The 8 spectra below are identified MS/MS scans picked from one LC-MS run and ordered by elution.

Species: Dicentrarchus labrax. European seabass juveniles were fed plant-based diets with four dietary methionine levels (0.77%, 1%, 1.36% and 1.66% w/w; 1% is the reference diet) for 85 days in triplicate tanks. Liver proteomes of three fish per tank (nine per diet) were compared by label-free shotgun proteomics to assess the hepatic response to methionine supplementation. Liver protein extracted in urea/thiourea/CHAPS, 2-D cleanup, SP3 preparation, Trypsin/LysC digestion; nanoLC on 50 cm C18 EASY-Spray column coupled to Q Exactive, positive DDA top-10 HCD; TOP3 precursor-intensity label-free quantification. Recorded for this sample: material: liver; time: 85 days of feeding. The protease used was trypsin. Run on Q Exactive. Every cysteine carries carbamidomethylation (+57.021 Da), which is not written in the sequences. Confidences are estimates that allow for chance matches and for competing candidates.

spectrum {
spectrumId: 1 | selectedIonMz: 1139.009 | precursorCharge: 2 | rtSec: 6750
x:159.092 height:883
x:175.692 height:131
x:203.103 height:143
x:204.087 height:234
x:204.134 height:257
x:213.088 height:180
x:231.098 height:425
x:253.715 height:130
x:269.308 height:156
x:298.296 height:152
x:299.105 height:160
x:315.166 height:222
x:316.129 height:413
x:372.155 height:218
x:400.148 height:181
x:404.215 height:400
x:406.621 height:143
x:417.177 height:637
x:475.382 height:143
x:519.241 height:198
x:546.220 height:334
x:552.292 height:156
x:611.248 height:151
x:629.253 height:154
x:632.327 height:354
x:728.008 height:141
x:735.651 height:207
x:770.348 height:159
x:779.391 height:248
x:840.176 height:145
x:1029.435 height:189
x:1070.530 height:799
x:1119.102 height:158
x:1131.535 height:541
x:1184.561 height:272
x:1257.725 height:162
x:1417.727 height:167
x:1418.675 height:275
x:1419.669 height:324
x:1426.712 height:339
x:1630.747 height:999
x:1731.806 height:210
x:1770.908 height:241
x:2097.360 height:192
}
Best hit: TEWETPDSFNPGHFLDAEGK
Certainty: 99%
Share of listed intensity explained: 64%
Backbone bonds with an ion: 12 of 19
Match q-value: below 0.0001
Measured neutral mass: 2276.003 Da
Fragment matches:
imm(W)	159.092
a2	203.103
y2	204.134
b2-H2O	213.088
b2	231.098
y3-H2O	315.166
internal EW	316.129
y4	404.215
b3	417.177
y5	519.241
b4	546.220
internal PGHFL	552.292
b5-H2O	629.253
y6	632.327
y7	779.391
y10	1070.530
y11	1184.561
y13	1418.675
y13 iso1	1419.669
y15	1630.747
y16	1731.806

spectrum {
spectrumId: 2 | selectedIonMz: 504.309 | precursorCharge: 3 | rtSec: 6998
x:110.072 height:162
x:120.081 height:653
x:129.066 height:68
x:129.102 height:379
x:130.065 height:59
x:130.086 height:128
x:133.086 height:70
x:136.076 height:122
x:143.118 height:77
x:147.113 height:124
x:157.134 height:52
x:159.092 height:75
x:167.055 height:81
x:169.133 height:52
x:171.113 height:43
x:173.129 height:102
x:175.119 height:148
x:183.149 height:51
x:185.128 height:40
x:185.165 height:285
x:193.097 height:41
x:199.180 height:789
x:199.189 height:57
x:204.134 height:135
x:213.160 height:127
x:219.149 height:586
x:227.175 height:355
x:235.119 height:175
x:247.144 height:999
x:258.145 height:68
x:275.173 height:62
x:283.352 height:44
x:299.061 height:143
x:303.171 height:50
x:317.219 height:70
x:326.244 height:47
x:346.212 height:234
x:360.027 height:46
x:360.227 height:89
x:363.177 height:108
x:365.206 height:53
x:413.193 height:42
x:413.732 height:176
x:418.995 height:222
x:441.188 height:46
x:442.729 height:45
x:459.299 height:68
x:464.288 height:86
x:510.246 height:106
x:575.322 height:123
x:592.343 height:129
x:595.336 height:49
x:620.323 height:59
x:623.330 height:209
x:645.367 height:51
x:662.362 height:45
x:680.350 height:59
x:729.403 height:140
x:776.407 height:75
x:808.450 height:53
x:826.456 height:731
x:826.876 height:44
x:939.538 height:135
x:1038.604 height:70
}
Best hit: ILVFVIPHQFIGK
Certainty: 99%
Share of listed intensity explained: 78%
Backbone bonds with an ion: 11 of 12
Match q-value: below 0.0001
Measured neutral mass: 1509.905 Da
Fragment matches:
imm(H)	110.072
imm(F)	120.081
y1-H2O	129.102
y1-NH3	130.086
internal IG-CO	143.118
y1	147.113
internal IG	171.113
internal LV-CO	185.165
a2	199.180
y2	204.134
internal LV	213.160
internal VF-CO	219.149
b2	227.175
internal PH	235.119
internal VF	247.144
y3	317.219
b3	326.244
internal VFV	346.212
internal LVF	360.227
internal PHQ	363.177
y6(2+)	365.206
internal HQF	413.193
y7(2+)	413.732
internal LVFV	459.299
y4	464.288
internal PHQF	510.246
y5-NH3	575.322
y5	592.343
internal PHQFI	623.330
internal PHQFIG	680.350
y6	729.403
y7	826.456
y8	939.538
y9	1038.604

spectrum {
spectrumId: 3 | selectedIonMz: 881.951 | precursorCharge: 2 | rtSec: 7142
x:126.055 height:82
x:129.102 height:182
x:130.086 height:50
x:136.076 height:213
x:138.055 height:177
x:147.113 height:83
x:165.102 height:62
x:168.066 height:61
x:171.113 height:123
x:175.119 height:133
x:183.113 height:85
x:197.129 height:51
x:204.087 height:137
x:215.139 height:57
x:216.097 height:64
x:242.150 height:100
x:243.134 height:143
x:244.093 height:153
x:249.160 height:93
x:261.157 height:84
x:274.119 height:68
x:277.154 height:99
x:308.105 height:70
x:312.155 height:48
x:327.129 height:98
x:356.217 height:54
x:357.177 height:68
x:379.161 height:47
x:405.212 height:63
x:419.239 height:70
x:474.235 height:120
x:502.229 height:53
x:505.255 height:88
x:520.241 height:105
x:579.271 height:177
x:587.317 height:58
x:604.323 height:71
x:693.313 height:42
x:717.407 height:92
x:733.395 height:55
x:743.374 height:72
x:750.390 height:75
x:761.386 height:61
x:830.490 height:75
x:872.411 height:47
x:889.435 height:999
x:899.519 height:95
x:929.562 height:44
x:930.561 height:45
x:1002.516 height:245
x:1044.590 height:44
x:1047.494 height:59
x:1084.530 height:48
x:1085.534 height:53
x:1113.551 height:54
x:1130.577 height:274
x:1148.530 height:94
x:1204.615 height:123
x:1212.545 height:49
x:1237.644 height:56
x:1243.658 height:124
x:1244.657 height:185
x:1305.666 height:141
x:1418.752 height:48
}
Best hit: NETLTCDVLLVCIGR
Certainty: 90%
Share of listed intensity explained: 18%
Backbone bonds with an ion: 11 of 14
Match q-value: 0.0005
Measured neutral mass: 1761.887 Da
Fragment matches:
y1	175.119
a2	216.097
b2	244.093
b3-H2O	327.129
y4	505.255
y5	604.323
y6	717.407
y7	830.490
y8	929.562
y8 iso1	930.561
y9	1044.590
y10	1204.615
y11	1305.666
y12	1418.752

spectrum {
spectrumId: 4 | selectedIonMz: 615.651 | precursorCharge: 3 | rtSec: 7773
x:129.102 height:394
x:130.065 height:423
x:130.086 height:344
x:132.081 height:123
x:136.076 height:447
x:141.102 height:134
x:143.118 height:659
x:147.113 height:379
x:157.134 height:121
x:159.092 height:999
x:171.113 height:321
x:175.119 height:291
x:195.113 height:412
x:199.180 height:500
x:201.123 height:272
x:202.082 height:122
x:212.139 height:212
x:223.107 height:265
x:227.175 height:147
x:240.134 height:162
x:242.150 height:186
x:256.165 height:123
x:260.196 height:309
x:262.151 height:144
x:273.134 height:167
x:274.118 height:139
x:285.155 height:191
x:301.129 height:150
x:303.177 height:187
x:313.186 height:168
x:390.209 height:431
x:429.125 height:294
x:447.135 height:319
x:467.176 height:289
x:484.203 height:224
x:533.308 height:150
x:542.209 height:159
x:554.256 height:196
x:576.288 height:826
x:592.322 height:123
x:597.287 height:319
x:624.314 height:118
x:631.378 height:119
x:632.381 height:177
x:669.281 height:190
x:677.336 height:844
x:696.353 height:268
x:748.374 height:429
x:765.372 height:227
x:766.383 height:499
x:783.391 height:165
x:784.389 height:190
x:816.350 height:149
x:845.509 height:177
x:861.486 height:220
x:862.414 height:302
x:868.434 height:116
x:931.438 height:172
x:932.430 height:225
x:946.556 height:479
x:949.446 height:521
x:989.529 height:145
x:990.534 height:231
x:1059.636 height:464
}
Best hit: GLNWGIAAISNATWSGAR
Certainty: 99%
Share of listed intensity explained: 40%
Backbone bonds with an ion: 10 of 17
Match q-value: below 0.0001
Measured neutral mass: 1843.931 Da
Fragment matches:
a2	143.118
imm(W)	159.092
b2	171.113
y1	175.119
internal GIA	242.150
internal IAA	256.165
b3	285.155
y3	303.177
internal GIAA	313.186
y4	390.209
y5	576.288
b6-NH3	624.314
y6	677.336
y7	748.374
b8-NH3	766.383
y8	862.414
y9-H2O	931.438
y9	949.446

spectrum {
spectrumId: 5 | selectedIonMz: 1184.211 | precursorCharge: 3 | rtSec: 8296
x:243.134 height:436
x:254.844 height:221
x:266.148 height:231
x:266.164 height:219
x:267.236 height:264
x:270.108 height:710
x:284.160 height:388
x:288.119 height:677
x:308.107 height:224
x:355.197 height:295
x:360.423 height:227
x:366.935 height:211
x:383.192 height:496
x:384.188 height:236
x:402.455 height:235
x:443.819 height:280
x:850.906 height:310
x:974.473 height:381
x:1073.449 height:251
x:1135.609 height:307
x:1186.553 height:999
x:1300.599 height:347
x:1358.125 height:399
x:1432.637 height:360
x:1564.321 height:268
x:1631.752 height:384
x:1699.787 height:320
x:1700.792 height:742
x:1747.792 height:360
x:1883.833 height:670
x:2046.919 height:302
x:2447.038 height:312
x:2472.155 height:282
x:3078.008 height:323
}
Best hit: ESALQFCPTANITAYHDSIMNPDYNVEFFR
Certainty: 90%
Share of listed intensity explained: 46%
Backbone bonds with an ion: 8 of 29
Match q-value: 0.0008
Measured neutral mass: 3549.611 Da
Fragment matches:
b3-H2O	270.108
b3	288.119
internal FC	308.107
b4-H2O	383.192
internal PTAN	384.188
y7	974.473
y9	1186.553
y10	1300.599
y23(2+)	1358.125
y13	1631.752
y15	1883.833
y16	2046.919

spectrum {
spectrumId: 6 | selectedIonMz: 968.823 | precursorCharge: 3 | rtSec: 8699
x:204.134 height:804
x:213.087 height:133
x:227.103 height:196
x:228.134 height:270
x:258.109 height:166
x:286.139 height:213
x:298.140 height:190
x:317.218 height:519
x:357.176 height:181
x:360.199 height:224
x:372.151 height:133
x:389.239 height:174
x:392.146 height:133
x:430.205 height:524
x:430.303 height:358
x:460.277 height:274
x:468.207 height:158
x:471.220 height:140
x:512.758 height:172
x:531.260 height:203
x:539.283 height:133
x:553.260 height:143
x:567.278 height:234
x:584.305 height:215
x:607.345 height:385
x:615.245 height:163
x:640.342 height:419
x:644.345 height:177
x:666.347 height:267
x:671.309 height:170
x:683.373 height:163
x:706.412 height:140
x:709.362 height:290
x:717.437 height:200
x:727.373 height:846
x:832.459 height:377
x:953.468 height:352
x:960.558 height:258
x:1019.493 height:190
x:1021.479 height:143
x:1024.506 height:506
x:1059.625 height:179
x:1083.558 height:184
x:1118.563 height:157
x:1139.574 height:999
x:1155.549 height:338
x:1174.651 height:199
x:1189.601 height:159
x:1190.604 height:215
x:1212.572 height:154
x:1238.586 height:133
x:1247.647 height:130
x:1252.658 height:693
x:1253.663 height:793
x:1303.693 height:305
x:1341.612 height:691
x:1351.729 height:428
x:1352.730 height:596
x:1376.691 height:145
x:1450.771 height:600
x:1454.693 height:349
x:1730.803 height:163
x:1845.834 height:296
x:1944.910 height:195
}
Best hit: ASRDPLSPEAMGEIFEDVKDMGVLIGK
Certainty: 99%
Share of listed intensity explained: 54%
Backbone bonds with an ion: 19 of 26
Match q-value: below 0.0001
Measured neutral mass: 2903.447 Da
Fragment matches:
y2	204.134
internal DP	213.087
internal PE	227.103
internal PEA	298.140
y3	317.218
internal FED	392.146
b4	430.205
y4	430.303
b10(2+)	512.758
internal PEAMGE	615.245
b6	640.342
b13(2+)	671.309
b7-H2O	709.362
y7	717.437
b7	727.373
y8	832.459
b9	953.468
y9	960.558
b10	1024.506
y10	1059.625
b11	1155.549
y11	1174.651
y22(2+)	1189.601
b12	1212.572
y12	1303.693
b13	1341.612
y13	1450.771
b14	1454.693
b16	1730.803
b17	1845.834
b18	1944.910
Probably mixed in: LNAGEVVIGDGGFVFALEK, 2+, precursor 968.02. Ions: b2 228.134, y3 389.239, y4 460.277, b6 584.305, y5 607.345, b7 683.373, y6 706.412, y11 1139.574, y12 1252.658, y13 1351.729

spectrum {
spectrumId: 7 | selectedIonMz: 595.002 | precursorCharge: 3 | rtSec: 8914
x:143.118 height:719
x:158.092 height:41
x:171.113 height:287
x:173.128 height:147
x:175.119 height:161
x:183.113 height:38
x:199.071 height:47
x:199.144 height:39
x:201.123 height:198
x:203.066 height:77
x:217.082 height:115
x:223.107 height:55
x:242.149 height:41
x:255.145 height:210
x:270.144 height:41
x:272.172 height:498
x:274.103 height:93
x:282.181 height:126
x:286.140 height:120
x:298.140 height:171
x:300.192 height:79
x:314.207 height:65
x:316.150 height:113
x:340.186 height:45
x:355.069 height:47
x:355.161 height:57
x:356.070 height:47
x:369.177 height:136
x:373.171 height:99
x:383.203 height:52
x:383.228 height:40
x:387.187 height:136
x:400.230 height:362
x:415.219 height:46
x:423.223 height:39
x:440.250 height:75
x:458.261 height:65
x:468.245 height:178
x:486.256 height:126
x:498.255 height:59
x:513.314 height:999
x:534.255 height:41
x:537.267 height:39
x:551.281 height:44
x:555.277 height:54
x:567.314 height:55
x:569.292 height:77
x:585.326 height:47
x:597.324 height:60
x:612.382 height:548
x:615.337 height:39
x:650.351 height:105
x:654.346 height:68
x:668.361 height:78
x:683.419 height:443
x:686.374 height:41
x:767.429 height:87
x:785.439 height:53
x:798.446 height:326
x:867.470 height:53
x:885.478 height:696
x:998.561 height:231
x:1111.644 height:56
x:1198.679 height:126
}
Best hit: GLDTVVSLLSDAVLQPR
Certainty: 99%
Share of listed intensity explained: 89%
Backbone bonds with an ion: 15 of 16
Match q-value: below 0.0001
Measured neutral mass: 1781.984 Da
Fragment matches:
a2	143.118
y1-NH3	158.092
b2	171.113
internal TV-CO	173.128
y1	175.119
internal TV-H2O	183.113
internal DT-H2O	199.071
internal VV	199.144
internal TV	201.123
internal SD	203.066
internal DT	217.082
internal LQ	242.149
y2-NH3	255.145
y2	272.172
internal SDA	274.103
internal TVV-H2O	282.181
b3	286.140
internal DTV-H2O	298.140
internal TVV	300.192
internal SLL	314.207
internal DTV	316.150
b4-H2O	369.177
internal SDAV	373.171
y3-NH3	383.203
b4	387.187
y3	400.230
internal DTVV	415.219
a5	458.261
b5-H2O	468.245
b5	486.256
y4	513.314
b6-H2O	567.314
b6	585.326
y5	612.382
b7-H2O	654.346
y6	683.419
b8-H2O	767.429
b8	785.439
y7	798.446
y8-H2O	867.470
y8	885.478
y9	998.561
y10	1111.644
y11	1198.679

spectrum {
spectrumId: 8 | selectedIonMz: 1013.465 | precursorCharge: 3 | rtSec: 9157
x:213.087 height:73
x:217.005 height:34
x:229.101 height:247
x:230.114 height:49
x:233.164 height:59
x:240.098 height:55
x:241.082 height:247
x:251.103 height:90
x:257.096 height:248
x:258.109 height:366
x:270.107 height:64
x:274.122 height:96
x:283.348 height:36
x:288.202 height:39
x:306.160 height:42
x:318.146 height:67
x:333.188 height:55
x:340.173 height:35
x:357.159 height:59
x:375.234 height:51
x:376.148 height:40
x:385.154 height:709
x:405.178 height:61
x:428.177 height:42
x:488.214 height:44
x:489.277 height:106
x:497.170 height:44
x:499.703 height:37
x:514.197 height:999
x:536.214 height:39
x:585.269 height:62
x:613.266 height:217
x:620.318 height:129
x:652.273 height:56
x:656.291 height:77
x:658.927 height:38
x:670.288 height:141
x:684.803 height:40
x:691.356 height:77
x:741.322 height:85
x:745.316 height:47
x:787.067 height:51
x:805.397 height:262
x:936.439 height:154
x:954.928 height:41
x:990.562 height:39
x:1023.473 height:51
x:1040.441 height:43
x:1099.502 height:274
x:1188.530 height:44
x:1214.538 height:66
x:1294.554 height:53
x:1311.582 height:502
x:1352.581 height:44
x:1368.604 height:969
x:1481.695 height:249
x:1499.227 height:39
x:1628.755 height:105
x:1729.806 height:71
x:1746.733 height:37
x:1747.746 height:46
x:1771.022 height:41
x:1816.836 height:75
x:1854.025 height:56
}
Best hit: CLQEVGAETSFSTFLGPDYMNAMNSLR
Certainty: 99%
Share of listed intensity explained: 74%
Backbone bonds with an ion: 16 of 26
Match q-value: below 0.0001
Measured neutral mass: 3037.373 Da
Fragment matches:
internal PD	213.087
internal QE-CO	230.114
internal QE-H2O	240.098
internal QE	258.109
internal GPD	270.107
b2	274.122
y2	288.202
y3	375.234
internal PDY	376.148
b3-NH3	385.154
y4	489.277
b4-NH3	514.197
b5-NH3	613.266
y5	620.318
y11(2+)	656.291
b6-NH3	670.288
y12(2+)	684.803
y6	691.356
b7-NH3	741.322
y7	805.397
y8	936.439
y9	1099.502
y10	1214.538
y11-NH3	1294.554
y11	1311.582
y12	1368.604
y13	1481.695
y14	1628.755
y15	1729.806
y16	1816.836